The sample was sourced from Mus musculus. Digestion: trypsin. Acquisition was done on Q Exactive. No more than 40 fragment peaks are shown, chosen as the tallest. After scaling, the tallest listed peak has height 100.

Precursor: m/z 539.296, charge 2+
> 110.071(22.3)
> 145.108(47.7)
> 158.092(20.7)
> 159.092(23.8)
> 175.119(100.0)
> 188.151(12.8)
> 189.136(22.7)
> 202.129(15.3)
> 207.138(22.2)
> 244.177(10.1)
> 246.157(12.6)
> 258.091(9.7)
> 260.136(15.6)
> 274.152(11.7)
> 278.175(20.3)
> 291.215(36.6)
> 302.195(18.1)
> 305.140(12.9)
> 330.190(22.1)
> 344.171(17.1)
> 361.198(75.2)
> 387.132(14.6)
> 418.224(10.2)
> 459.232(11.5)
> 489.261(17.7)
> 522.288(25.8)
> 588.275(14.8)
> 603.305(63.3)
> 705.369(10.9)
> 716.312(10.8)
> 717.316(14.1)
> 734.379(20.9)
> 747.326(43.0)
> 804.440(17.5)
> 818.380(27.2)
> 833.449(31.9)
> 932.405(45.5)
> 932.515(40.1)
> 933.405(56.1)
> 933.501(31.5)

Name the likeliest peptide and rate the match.
(+144.10)-EVC(+57.02)TVVAR (confidence 99%)

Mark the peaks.
| m/z | ion |
|---|---|
| 145.108 | cleaved tag |
| 158.092 | y1-NH3 |
| 175.119 | y1 |
| 246.157 | y2 |
| 274.152 | b1 |
| 705.369 | y6 |
| 804.440 | y7 |

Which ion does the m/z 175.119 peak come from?
m/z 175.119 is y1: the last residue (R), charge 1+.